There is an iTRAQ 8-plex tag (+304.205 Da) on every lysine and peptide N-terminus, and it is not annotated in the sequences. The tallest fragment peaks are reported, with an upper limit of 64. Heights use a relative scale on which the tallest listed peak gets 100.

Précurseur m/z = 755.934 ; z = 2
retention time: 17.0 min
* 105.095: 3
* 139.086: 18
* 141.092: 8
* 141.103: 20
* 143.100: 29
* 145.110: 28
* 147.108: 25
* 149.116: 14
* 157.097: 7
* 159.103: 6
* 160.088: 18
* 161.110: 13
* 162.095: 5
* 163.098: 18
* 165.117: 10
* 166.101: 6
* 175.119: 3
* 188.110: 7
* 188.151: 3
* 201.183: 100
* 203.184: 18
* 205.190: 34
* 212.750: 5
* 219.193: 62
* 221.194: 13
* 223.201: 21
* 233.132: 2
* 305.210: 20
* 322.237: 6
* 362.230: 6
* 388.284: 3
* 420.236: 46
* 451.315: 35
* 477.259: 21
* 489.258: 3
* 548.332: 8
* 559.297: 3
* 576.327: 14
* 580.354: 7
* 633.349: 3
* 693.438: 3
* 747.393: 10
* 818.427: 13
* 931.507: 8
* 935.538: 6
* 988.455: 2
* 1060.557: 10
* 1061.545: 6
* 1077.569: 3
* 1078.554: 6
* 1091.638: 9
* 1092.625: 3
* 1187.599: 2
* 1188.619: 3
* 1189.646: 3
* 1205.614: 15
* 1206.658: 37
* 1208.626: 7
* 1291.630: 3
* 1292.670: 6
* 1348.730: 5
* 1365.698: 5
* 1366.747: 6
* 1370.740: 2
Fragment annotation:
b1 420.236
y1 451.315
b2 477.259
cleaved tag 305.210
b3 576.327
b6 818.427
b8 1060.557
b5 747.393
y8 1091.638
b7 931.507
a3 548.332
y2 580.354
y6 935.538
y3 693.438
b4 633.349
ID: DGVGNALEK
Certainty: high, 99%
Runners-up: -
Modified residues: only the fixed ones
Calculated monoisotopic mass: 1509.8612 Da
Share of listed intensity explained: 25%
Cleavages seen: 8 of 8
Protein match: Core histone macro-H2A (A0A3Q1GRN5)
Neutral mass: 1509.853 Da
Order taken from the database: none

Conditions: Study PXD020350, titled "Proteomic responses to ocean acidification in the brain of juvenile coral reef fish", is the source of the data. The sample material stems from Acanthochromis polyacanthus. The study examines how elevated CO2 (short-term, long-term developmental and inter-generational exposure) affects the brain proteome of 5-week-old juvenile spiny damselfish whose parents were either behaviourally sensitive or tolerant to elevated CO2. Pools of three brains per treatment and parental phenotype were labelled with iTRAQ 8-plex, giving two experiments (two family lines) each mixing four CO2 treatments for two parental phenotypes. Sample details: material: whole brain; time: juvenile, 5 weeks old; extract: protein, tryptic peptides, SCX fractionated; mixed channels: control and elevated CO2 (short-term, long-term, inter-generational) for sensitive and tolerant parental phenotypes. Protease used: trypsin. The measurements were made on Q Exactive HF.